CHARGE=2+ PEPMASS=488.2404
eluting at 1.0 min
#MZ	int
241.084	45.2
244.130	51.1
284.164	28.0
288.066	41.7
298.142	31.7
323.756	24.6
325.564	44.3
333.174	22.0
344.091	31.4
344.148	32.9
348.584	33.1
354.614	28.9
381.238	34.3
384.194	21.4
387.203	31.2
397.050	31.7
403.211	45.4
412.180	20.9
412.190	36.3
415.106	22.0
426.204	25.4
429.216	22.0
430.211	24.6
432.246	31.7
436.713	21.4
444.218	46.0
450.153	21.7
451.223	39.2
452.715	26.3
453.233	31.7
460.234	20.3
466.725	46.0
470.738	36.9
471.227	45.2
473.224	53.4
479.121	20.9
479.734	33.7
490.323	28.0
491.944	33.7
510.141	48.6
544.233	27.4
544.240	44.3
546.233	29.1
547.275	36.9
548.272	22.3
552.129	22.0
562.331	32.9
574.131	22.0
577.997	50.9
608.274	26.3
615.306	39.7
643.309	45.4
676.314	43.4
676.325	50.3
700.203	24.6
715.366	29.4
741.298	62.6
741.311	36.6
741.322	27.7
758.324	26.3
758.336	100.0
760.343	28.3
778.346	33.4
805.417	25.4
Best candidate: GNKEDVDKA
Estimated confidence: secure, 99%
Mods: none; Chemical formula: C39H66N12O17; Theoretical neutral mass: 974.4669 Da; Precursor error: -0.7 ppm; Share of listed intensity explained: 22%; Bonds covered: 5 of 8; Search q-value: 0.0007; Protein match: Aldehyde dehydrogenase, mitochondrial (Aldh2, P47738); Observed mass: 974.466 Da
Fragment assignments:
758.34: b7
643.31: b6
676.31: y6
451.22: y8-NH3++
547.28: y5
741.31: b7-NH3
479.73: precursor-NH3++
344.15: int EDV
432.25: y4
544.23: b5
333.17: y3
429.22: b4
412.18: b4-NH3

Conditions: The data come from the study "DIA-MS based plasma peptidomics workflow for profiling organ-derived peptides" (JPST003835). The biological material was derived from Mus musculus. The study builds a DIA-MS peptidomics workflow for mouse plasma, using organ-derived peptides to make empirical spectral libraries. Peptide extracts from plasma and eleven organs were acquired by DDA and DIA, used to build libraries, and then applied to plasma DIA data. The sample: material: liver; extract: endogenous peptide extract. The peptides under study were measured in the absence of a protease digestion step. Recorded on timsTOF HT.